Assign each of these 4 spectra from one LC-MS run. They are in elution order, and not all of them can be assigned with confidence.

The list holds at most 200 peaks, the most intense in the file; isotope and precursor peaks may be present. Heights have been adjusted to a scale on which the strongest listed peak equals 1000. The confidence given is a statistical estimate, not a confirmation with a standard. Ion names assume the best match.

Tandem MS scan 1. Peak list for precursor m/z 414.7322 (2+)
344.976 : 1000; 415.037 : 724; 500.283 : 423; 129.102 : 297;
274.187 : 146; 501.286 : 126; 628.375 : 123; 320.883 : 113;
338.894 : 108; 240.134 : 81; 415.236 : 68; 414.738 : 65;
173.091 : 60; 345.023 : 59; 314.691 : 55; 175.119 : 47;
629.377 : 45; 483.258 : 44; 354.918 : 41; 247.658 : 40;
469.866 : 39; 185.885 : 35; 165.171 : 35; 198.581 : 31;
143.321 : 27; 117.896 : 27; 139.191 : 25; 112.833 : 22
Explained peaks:
173.091  a2
175.119  y1
274.187  y2
314.691  y5++
483.258  y4-NH3
500.283  y4
501.286  y4 M+1
628.375  y5
629.377  y5 M+1
Putative peptide: AEKPEVR - 80%

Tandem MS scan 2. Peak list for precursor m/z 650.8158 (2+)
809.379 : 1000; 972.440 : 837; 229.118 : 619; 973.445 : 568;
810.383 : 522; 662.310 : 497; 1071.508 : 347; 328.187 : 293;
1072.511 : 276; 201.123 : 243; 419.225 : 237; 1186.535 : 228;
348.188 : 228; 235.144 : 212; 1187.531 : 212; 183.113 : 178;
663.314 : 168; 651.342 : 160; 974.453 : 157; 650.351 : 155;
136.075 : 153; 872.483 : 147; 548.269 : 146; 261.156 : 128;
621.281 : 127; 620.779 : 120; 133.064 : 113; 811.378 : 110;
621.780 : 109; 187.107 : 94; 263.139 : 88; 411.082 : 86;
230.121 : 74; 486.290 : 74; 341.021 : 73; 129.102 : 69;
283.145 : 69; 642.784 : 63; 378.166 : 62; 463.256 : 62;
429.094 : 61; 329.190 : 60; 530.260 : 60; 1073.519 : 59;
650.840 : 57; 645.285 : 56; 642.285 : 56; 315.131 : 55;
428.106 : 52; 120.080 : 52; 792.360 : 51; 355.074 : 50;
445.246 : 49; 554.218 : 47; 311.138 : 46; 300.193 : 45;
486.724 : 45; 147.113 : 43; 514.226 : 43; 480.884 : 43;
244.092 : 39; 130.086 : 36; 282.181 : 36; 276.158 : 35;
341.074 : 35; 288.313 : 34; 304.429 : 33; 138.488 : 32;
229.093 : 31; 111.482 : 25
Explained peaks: no ion series assigned
Putative peptide: unassigned
Several fragments fit a peptide of similar m/z: IDVYFNEASGGK, charge 2, m/z 650.31; its peaks: y1 147.113, b2 229.118, y3 261.156, b3 328.187, y4 348.188, y5 419.225, y6 548.269, y7 662.310, y8 809.379, y9 972.440, y10 1071.508, y11 1186.535

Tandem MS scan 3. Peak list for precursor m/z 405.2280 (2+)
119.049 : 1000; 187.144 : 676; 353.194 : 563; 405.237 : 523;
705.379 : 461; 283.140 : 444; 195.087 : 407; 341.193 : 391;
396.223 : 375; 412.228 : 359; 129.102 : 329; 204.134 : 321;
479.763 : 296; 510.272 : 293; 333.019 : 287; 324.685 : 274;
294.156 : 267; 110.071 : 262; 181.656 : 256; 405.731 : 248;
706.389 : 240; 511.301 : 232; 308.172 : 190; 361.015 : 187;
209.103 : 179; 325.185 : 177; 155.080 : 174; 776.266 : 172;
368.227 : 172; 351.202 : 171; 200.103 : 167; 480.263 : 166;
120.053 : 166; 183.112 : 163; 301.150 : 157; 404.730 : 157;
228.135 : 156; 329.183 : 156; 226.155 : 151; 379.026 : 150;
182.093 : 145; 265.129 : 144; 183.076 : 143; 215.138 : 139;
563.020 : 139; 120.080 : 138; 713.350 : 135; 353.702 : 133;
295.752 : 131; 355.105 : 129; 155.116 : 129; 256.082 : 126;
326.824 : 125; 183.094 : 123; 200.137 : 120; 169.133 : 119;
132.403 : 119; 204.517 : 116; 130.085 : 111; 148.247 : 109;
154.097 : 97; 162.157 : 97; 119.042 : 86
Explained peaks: no ion series assigned
Putative peptide: no confident match
Several fragments fit a peptide of similar m/z: QATINIGTIGHVAHGK, charge 4, m/z 404.98; its peaks: b2 200.103, y2 204.134, b3 301.150, y3 341.193, y4 412.228, y5 511.301, y7 705.379

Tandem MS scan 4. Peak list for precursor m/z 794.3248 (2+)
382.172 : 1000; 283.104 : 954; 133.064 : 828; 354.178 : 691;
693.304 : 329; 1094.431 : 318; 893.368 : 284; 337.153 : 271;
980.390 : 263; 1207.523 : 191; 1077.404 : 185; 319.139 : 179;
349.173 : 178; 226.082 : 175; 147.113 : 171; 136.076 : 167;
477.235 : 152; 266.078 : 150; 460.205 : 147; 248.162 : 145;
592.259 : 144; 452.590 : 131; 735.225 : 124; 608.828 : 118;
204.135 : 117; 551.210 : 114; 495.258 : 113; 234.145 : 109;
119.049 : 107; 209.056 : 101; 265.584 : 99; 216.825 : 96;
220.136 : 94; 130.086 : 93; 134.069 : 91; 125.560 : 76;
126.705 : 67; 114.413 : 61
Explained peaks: no ion series assigned
Putative peptide: no confident match

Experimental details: Sample source (organism): Arabidopsis thaliana. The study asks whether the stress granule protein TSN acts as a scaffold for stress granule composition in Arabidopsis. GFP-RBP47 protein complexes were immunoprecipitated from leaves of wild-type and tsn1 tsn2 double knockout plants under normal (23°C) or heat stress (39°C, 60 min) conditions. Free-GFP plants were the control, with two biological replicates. Conditions of this sample: material: leaf; extract: anti-GFP immunoprecipitate, on-bead tryptic digest. The protein sample was treated with trypsin for digestion. Tandem mass spectra were obtained on LTQ Orbitrap.